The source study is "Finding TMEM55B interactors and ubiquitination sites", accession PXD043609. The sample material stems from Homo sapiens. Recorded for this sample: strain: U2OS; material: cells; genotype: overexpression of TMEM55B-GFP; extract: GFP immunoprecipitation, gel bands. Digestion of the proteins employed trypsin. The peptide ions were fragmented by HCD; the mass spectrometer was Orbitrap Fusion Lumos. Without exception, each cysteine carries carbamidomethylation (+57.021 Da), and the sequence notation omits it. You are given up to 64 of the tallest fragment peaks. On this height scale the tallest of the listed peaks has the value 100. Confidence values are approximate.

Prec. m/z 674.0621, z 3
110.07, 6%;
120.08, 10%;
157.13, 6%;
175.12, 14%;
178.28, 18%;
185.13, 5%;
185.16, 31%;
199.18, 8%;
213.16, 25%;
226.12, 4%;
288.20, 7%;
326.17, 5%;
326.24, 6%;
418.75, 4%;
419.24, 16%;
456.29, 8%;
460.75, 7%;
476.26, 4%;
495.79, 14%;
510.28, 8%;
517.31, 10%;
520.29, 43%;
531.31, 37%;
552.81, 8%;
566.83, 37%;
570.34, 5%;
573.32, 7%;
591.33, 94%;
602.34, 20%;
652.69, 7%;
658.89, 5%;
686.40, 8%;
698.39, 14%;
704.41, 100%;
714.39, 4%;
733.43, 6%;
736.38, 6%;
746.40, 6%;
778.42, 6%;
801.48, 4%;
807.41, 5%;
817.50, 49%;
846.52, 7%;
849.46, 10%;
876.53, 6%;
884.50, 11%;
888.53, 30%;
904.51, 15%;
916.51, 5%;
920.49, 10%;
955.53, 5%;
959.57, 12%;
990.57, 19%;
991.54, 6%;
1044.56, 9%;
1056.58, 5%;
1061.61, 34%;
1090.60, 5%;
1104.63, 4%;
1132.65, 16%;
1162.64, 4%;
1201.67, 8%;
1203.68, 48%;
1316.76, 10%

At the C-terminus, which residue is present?
R = arginine.

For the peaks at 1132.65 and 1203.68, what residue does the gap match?
Gap: 71.03 | Match: alanine (A) | Residue mass: 71.04

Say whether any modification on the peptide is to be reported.
No, there is none to report.

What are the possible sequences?
1. LVIVGHSLGGGAAALLATMLR [99%]

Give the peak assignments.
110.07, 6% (immonium H);
120.08, 10% (n/a);
157.13, 6% (internal AL-CO);
175.12, 14% (y(1));
178.28, 18% (n/a);
185.13, 5% (internal AL);
185.16, 31% (a(2));
199.18, 8% (n/a);
213.16, 25% (b(2));
226.12, 4% (n/a);
288.20, 7% (y(2));
326.17, 5% (n/a);
326.24, 6% (b(3));
418.75, 4% (n/a);
419.24, 16% (y(3));
456.29, 8% (n/a);
460.75, 7% (n/a);
476.26, 4% (n/a);
495.79, 14% (b(11)++);
510.28, 8% (n/a);
517.31, 10% (n/a);
520.29, 43% (y(4));
531.31, 37% (b(12)++);
552.81, 8% (n/a);
566.83, 37% (b(13)++);
570.34, 5% (n/a);
573.32, 7% (y(5)-H2O);
591.33, 94% (y(5));
602.34, 20% (b(14)++);
652.69, 7% (n/a);
658.89, 5% (b(15)++);
686.40, 8% (y(6)-H2O);
698.39, 14% (n/a);
704.41, 100% (y(6));
714.39, 4% (n/a);
733.43, 6% (n/a);
736.38, 6% (n/a);
746.40, 6% (n/a);
778.42, 6% (n/a);
801.48, 4% (n/a);
807.41, 5% (n/a);
817.50, 49% (y(7));
846.52, 7% (n/a);
849.46, 10% (n/a);
876.53, 6% (b(9));
884.50, 11% (n/a);
888.53, 30% (y(8));
904.51, 15% (y(19)++);
916.51, 5% (n/a);
920.49, 10% (n/a);
955.53, 5% (n/a);
959.57, 12% (y(9));
990.57, 19% (b(11));
991.54, 6% (n/a);
1044.56, 9% (n/a);
1056.58, 5% (n/a);
1061.61, 34% (b(12));
1090.60, 5% (n/a);
1104.63, 4% (n/a);
1132.65, 16% (b(13));
1162.64, 4% (n/a);
1201.67, 8% (y(13));
1203.68, 48% (b(14));
1316.76, 10% (b(15))